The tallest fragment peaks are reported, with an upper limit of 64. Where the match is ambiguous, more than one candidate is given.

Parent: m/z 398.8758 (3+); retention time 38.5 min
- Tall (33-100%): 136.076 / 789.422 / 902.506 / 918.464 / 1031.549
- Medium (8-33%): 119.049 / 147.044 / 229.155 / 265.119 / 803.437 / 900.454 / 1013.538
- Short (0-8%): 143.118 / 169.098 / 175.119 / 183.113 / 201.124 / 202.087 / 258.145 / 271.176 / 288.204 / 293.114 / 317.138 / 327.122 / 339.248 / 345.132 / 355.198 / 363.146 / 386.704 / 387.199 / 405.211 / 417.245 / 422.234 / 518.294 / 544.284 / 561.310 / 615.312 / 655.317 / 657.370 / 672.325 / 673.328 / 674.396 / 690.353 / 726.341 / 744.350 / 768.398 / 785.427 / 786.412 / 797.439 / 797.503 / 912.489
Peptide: YEVERTERI (99%)
Elemental formula: C51H83N15O18 | Bond coverage: 7 of 8 | Source protein: Copine-3 (CPNE3, O75131) | Location: 43-51 | Protein's organism: Homo sapiens | Measured neutral mass: 1193.606 Da
What each peak is:
288.204	y2
417.245	y3
518.294	y4
674.396	y5
803.437	y6
902.506	y7
1031.549	y8
293.114	b2
271.176	y2-NH3
657.370	y5-NH3
785.427	y6-H2O
786.412	y6-NH3
1013.538	y8-H2O
265.119	a2
387.199	int. ERT
136.076	imm. Y

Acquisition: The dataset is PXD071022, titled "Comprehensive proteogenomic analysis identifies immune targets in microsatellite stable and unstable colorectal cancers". The sample analysed here came from Homo sapiens. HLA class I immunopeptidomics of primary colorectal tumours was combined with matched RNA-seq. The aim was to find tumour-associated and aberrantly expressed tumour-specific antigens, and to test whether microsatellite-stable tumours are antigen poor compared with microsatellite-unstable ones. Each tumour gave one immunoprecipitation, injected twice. Conditions of this sample: material: primary tumor tissue (large intestine); clinical group: mucinous adenocarcinoma; extract: HLA class I peptides (W6/32 immunoprecipitation). Measurement was carried out with no protease digestion. Instrument = Orbitrap Ascend.